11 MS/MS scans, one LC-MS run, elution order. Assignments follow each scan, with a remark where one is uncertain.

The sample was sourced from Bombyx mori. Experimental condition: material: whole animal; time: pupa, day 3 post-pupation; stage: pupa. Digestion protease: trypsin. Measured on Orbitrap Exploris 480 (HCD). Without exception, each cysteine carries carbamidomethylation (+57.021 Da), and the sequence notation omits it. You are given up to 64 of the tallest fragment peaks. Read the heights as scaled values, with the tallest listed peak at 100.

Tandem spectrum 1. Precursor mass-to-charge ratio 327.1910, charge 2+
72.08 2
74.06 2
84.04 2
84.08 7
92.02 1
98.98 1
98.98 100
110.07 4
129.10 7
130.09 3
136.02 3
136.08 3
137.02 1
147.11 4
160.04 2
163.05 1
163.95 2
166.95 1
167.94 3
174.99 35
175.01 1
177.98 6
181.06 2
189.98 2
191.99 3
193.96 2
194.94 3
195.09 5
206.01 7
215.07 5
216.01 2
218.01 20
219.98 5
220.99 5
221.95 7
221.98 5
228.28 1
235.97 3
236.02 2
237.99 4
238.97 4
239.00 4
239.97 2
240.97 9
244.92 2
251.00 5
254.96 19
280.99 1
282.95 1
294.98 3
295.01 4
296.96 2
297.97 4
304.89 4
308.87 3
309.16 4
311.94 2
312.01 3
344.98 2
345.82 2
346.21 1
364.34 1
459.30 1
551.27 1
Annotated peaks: none
Top candidate: unidentified

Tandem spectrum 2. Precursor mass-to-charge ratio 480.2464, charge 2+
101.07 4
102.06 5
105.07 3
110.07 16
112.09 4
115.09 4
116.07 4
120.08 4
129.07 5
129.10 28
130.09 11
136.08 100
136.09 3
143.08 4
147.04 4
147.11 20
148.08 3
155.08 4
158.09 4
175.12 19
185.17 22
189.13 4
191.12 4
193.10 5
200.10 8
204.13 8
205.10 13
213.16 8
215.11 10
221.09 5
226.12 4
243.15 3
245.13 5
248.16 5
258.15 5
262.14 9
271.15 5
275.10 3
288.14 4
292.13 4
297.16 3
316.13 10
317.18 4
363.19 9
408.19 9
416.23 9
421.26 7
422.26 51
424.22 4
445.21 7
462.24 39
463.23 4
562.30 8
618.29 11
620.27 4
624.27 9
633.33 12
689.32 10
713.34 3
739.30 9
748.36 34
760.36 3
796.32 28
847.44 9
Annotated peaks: none
Top candidate: none found

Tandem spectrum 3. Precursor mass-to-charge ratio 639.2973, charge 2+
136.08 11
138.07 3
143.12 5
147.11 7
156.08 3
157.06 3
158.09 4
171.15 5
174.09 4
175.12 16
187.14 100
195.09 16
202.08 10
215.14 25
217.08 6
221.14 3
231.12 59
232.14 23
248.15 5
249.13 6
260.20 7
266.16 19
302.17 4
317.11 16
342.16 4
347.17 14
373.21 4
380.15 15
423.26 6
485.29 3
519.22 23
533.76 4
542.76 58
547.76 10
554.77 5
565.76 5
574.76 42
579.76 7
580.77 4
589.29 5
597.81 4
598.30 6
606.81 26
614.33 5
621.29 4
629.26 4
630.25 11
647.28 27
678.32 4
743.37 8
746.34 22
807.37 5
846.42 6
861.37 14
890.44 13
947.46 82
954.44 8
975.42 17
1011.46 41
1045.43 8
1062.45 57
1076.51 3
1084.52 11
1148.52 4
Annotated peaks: 147.11 y1 +K | 373.21 y3 +PE | 589.29 y5 +ES | 846.42 y8 +SGI | 1076.51 y10 +TE | 202.08 b2 +NS | 174.09 a2
Top candidate: NSTESGIESPEK - less likely, 30% or something else - more likely than not, 70%

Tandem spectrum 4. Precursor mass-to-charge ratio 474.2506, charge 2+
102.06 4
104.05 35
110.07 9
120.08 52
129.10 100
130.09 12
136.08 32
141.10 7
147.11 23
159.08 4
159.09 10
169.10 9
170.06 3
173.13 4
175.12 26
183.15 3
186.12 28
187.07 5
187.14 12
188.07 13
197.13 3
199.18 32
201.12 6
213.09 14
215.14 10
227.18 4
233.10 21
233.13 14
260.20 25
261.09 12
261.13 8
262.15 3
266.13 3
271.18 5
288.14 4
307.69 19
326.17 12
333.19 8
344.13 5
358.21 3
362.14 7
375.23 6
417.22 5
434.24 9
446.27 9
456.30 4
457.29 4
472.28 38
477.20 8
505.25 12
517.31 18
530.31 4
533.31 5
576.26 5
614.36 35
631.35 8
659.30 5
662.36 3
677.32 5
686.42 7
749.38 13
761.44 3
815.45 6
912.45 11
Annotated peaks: 175.12 y1 +R | 262.15 y2 +S | 446.27 y4 +AL | 517.31 y5 +A | 614.36 y6 +P | 307.69 y6++ | 761.44 y7 +F | 187.07 b2 +AD | 358.21 y3-NH3 | 159.08 a2 | 120.08 imm F
Top candidate: ADFPAALSR - almost certain, 98%
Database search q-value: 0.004
Another precursor seems to contribute: LIGKPYSEVTWK (3+, m/z 474.27): 147.11 y1 | 227.18 b2 | 333.19 y2 | 434.24 y3 | 533.31 y4 | 662.36 y5 | 749.38 y6 | 912.45 y7

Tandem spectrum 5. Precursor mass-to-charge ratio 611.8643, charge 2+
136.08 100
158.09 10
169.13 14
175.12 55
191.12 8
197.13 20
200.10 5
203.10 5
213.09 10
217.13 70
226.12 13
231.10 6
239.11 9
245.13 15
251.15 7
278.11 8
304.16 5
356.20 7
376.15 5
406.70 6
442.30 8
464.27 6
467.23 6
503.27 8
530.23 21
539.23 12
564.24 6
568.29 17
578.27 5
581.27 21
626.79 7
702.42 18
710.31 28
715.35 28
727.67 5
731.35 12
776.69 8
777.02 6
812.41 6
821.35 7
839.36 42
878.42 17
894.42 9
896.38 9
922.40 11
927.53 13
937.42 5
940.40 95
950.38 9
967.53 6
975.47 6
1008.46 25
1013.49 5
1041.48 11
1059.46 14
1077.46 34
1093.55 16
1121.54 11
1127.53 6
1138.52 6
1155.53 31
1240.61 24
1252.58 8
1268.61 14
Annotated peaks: 442.30 y4 | 702.42 y6 +PY | 927.53 y8 +PQ | 464.27 y8++ | 197.13 b2 +VP | 169.13 a2 | 136.08 imm Y
Top candidate: VPVPQPYPVVK - about even, 55% or something else - about even, 45%

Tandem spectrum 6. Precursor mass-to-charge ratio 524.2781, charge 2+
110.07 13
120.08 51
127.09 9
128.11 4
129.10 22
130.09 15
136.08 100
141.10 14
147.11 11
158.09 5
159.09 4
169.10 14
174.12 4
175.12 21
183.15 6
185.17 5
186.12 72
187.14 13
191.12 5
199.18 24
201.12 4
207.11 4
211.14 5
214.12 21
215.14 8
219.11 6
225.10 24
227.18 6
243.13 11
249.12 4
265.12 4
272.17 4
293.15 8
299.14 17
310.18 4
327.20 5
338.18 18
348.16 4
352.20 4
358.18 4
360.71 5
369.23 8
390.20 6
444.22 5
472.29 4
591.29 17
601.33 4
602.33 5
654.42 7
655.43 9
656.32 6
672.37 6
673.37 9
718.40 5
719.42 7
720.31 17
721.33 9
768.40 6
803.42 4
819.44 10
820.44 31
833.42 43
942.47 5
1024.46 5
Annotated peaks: none
Top candidate: unknown

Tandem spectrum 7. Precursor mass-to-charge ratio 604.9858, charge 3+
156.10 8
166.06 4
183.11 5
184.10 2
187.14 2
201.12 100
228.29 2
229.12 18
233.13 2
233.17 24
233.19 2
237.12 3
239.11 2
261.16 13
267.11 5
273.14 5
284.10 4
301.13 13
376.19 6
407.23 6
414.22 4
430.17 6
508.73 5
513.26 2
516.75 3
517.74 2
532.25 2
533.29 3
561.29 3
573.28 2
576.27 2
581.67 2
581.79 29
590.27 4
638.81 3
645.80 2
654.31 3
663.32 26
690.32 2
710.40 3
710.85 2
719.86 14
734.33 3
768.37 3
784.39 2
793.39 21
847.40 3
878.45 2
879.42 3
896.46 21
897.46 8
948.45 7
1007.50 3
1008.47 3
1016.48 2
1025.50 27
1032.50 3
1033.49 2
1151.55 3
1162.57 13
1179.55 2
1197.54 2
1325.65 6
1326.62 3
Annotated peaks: none
Top candidate: not identified
Seems to contain ions of: DIFIYHEGERFPYK (3+, m/z 605.30): 229.12 b2 | 376.19 b3 | 407.23 y3 | 710.40 y5 | 896.46 y7 | 1025.50 y8 | 1162.57 y9

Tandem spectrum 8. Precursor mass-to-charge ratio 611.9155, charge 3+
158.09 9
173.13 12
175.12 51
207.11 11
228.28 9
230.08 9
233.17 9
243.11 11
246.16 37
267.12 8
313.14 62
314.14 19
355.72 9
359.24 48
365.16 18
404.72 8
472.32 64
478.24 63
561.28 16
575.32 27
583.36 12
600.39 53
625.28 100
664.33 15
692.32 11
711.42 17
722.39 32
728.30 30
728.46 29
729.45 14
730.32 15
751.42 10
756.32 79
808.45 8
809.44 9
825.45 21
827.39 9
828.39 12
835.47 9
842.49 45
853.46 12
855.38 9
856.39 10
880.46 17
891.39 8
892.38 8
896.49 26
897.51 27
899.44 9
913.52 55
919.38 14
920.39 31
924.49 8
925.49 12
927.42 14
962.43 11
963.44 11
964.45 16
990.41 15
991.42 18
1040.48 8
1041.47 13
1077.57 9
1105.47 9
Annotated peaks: none
Top candidate: none found

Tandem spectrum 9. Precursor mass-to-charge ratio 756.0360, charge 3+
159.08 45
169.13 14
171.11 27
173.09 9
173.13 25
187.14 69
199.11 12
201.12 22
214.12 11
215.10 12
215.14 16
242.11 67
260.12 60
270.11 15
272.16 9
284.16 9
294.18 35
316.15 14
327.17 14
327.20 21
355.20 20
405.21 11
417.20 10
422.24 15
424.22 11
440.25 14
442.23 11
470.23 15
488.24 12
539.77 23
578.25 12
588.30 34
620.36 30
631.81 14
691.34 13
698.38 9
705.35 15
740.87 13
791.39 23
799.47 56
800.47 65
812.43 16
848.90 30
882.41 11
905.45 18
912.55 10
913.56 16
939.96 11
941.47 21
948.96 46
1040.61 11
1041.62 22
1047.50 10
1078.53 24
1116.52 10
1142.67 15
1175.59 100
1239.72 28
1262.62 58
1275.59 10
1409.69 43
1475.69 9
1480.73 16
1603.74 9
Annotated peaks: 578.25 y5 | 691.34 y6 +I | 1047.50 y9 +ENL
Top candidate: HPNAVAACAVDLENLISDSNR - about even, 60% or something else - about even, 40%
Another precursor seems to contribute: GLTPTGALPLGALSGGK (2+, m/z 755.44): 171.11 b2 | 272.16 b3 | 799.47 y9 | 912.55 y10 | 1040.61 y12

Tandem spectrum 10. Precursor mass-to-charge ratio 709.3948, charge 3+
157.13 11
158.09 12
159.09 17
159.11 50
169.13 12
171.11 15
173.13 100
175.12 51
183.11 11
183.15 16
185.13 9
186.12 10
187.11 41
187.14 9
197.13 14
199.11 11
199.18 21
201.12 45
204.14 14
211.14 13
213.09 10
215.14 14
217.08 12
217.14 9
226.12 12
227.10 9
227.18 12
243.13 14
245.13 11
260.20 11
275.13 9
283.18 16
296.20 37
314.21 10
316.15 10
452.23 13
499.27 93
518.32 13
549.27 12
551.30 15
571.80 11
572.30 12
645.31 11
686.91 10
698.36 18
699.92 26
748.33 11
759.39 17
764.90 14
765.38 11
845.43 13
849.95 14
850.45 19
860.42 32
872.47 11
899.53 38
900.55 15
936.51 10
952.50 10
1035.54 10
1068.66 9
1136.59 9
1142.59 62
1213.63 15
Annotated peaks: none
Top candidate: unassigned

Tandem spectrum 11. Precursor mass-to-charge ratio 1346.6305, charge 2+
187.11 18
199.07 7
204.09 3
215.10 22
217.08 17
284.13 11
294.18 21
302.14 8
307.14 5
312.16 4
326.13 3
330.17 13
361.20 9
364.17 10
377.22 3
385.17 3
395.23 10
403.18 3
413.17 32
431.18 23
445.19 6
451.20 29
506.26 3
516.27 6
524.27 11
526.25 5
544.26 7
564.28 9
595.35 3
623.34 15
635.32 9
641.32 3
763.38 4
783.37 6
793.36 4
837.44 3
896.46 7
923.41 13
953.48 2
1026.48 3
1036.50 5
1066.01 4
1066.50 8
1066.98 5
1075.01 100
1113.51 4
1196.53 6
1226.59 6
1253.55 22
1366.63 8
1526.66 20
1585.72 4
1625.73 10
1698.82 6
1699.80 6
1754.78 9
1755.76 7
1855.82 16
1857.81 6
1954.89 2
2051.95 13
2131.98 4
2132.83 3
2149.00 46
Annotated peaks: none
Top candidate: unidentified